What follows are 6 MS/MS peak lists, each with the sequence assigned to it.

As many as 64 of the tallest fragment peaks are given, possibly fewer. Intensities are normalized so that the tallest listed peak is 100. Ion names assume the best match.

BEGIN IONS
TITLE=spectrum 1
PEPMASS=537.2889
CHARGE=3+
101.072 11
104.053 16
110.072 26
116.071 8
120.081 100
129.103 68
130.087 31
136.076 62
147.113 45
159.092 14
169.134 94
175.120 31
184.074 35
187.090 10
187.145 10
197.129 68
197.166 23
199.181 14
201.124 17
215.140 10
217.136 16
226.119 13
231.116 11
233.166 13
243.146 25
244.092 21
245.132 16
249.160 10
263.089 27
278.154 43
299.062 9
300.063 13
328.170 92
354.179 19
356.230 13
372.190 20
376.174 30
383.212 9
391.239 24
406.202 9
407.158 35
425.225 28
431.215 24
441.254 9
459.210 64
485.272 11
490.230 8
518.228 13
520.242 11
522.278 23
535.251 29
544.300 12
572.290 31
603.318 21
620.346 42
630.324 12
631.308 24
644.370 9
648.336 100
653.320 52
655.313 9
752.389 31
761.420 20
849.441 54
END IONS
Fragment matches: 147.11: y1; 278.15: y2; 391.24: y3; 522.28: y4; 653.32: y5; 752.39: y6; 849.44: y7; 425.23: y7++; 243.15: b2; 372.19: b3; 535.25: b4; 648.34: b5; 761.42: b6; 129.10: y1-H2O; 130.09: y1-NH3; 226.12: b2-NH3; 354.18: b3-H2O; 518.23: b4-NH3; 630.32: b5-H2O; 631.31: b5-NH3; 620.35: a5; 328.17: PVM internal; 376.17: MMI internal; 407.16: NEY internal; 441.25: IPVM internal; 459.21: PVMM internal; 520.24: NEYL internal; 104.05: M immonium; 136.08: Y immonium
Call: KNEYLIPVMMIMK (99%)
Formula: C73H124N16O18S3
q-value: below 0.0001
Source protein: DNA-directed RNA polymerase I subunit RPA2 (acr-2, O74633)
Neutral mass: 1608.845 Da

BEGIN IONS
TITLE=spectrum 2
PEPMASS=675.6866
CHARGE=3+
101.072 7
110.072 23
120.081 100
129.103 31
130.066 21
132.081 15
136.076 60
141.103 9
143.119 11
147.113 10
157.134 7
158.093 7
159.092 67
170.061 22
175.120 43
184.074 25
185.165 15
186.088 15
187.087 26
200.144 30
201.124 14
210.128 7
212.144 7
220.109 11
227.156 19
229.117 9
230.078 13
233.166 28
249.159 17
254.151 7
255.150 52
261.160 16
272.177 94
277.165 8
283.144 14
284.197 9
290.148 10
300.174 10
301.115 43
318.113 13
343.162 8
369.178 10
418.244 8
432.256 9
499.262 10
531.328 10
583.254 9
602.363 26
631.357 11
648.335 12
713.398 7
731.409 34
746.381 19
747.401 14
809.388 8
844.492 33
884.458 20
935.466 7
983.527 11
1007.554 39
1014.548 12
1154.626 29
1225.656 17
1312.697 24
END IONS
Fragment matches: 175.12: y1; 290.15: y2; 418.24: y3; 531.33: y4; 602.36: y5; 731.41: y6; 844.49: y7; 1007.55: y8; 1154.63: y9; 1225.66: y10; 1312.70: y11; 713.40: y12++; 300.17: b2; 158.09: y1-NH3; 648.34: y11-NH3++; 583.25: b5-NH3; 272.18: a2; 186.09: AN internal; 201.12: LS internal; 230.08: ND internal; 301.12: AND internal; 343.16: NDL internal; 120.08: F immonium; 136.08: Y immonium; 159.09: W immonium
Call: WIANDLSAFYLEALKDR (99%)
Formula: C94H141N23O27
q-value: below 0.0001
Source protein: Isoleucine--tRNA ligase, mitochondrial (NCU00920, Q7SFC7)
Neutral mass: 2024.038 Da

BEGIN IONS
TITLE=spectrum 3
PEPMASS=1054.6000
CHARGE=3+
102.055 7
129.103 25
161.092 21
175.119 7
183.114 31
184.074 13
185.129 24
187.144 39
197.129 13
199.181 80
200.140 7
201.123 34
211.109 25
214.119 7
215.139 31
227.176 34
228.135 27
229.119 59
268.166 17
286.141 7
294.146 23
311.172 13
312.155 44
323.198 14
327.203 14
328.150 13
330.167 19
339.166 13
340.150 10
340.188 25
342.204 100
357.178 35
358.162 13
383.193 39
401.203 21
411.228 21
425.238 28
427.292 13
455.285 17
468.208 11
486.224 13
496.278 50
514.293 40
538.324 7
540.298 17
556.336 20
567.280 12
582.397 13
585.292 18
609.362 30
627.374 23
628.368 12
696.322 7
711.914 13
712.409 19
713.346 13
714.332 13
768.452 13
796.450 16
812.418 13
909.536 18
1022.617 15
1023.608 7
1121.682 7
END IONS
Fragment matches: 161.09: y2; 227.18: b2; 342.20: b3; 455.29: b4; 556.34: b5; 627.37: b6; 711.91: b13++; 768.45: b14++; 538.32: b5-H2O; 609.36: b6-H2O; 199.18: a2; 427.29: a4; 228.14: AGV internal; 286.14: GVE internal; 312.16: DLT-H2O internal; 327.20: IVN internal; 328.15: PTE internal; 330.17: DLT internal; 339.17: NIE-H2O internal; 340.15: EVE-H2O internal; 357.18: NIE internal; 358.16: EVE internal; 401.20: DLTA internal; 102.06: E immonium; 712.41: b13++ M+1
Call: LIDLTAPTEIVKQIIVNIEAGVEVEVTIAA (90%)
Formula: C143H245N33O46
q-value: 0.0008
Source protein: 40S ribosomal protein S20 (NCU06892, Q7S3G1)
Neutral mass: 3160.778 Da

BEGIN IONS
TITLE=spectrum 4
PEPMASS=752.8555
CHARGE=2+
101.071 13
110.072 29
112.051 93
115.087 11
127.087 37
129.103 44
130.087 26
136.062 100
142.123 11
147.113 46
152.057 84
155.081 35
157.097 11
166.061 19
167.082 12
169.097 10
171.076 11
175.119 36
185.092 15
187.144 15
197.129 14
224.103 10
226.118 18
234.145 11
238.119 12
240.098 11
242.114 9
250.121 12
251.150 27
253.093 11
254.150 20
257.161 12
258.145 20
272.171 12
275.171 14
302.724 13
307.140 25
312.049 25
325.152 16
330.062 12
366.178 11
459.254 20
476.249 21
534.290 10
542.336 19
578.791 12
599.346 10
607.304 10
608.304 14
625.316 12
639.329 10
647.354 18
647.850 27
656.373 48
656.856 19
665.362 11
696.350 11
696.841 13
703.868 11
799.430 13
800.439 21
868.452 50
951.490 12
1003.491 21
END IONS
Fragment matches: 147.11: y1; 275.17: y2; 599.35: y6; 656.37: y7; 868.45: y9; 129.10: y1-H2O; 130.09: y1-NH3; 257.16: y2-H2O; 258.15: y2-NH3; 951.49: y10-H3PO4; 476.25: y10-H3PO4++; 197.13: b2-H2O; 254.15: b3-H2O; 187.14: a2; 703.87: prec-H3PO4++; 224.10: GPS-H2O internal; 242.11: GPS internal; 101.07: Q immonium
Call: LTGPST(+79.97)PDGGPGLQK (90%); alternatively LT(+79.97)GPSTPDGGPGLQK (5%)
Formula: C61H102N17O25P
Source protein: GTPase activating protein (NCU06362, Q7S9U4)
Neutral mass: 1503.696 Da

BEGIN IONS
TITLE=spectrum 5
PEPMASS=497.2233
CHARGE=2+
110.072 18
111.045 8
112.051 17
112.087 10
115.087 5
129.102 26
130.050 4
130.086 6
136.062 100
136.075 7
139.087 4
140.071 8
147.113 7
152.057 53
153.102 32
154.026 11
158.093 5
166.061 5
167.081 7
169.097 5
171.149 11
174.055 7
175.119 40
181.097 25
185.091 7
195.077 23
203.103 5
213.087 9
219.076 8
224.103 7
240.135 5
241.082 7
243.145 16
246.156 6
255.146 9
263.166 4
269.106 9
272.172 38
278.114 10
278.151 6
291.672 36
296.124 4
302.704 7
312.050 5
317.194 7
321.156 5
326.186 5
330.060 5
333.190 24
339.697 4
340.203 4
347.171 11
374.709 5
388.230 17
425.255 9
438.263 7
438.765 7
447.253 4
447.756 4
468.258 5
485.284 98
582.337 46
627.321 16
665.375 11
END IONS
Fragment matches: 175.12: y1; 246.16: y2; 317.19: y3; 388.23: y4; 485.28: y5; 243.15: y5++; 582.34: y6; 291.67: y6++; 158.09: y1-NH3; 468.26: y5-NH3; 665.38: y7-H3PO4; 333.19: y7-H3PO4++; 213.09: b2-H2O; 203.10: a2; 240.14: PAA internal; 112.09: R-NH3 immonium
Call: ETT(+79.97)PPAAAR (95%)
Formula: C38H65N12O17P
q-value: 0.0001
Source protein: BRCT domain-containing protein (NCU09503, Q7S1G8)
Neutral mass: 992.432 Da

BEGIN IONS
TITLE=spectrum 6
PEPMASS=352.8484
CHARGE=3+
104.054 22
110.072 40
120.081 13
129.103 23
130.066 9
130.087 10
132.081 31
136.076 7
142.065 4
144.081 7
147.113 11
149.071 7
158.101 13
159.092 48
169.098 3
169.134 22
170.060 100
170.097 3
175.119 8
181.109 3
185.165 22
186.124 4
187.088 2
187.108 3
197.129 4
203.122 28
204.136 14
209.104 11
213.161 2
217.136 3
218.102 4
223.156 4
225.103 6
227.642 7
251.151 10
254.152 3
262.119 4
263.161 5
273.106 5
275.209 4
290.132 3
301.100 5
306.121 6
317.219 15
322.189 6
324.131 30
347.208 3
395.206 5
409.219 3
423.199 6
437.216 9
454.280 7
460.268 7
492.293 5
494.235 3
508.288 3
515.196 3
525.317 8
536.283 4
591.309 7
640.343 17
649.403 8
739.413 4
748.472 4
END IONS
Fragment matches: 147.11: y1; 204.14: y2; 317.22: y3; 454.28: y4; 227.64: y4++; 525.32: y5; 263.16: y5++; 640.34: y6; 739.41: y7; 129.10: y1-H2O; 130.09: y1-NH3; 186.12: y2-H2O; 187.11: y2-NH3; 508.29: y5-NH3; 290.13: a2; 322.19: AHL internal; 324.13: DAH internal; 423.20: VDAH internal; 437.22: DAHL internal; 104.05: M immonium; 110.07: H immonium; 159.09: W immonium
Call: WMVDAHLGK (99%)
Formula: C48H73N13O12S
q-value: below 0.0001
Source protein: ACW-7 (acw-7, Q7S2L6)
Neutral mass: 1055.523 Da

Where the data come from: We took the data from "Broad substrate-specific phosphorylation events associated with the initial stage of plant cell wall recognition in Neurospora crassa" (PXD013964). Material from Neurospora crassa was analysed. The proteins were cleaved with trypsin. Recorded on Q Exactive.